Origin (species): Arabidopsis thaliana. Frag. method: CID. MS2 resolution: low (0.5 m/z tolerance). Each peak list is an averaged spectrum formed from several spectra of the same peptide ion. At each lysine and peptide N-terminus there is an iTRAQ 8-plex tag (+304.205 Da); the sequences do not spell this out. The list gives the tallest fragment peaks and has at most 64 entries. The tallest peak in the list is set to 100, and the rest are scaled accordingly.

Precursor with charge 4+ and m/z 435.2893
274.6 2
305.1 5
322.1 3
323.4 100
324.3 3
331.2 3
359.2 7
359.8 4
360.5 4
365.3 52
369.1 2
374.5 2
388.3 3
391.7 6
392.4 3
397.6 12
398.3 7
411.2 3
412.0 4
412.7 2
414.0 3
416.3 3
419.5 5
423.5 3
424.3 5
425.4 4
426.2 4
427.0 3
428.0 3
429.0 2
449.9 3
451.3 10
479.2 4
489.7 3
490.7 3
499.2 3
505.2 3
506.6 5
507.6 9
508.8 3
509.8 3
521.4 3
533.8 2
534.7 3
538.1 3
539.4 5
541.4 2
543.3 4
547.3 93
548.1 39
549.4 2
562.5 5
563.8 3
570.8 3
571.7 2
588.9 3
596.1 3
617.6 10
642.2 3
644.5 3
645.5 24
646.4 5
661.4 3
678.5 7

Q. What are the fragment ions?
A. {"451.3": "y1", "645.5": "y3", "323.4": "y3 2+", "617.6": "y6 2+", "661.4": "b4", "547.3": "b5 2+", "646.4": "y3 13C"}

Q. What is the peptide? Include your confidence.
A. SIGVKPPK
Chance of being right: 99%

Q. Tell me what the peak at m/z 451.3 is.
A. That peak, m/z 451.3, is y1: the last residue (K), charge 1+.

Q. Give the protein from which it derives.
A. Cell division control protein 48 homolog A (CDC48A, P54609), residues 235 to 242 (not unique: other genes encoding it, 2).

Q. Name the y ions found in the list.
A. y1, y3 and y6.

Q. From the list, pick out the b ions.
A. b4 and b5.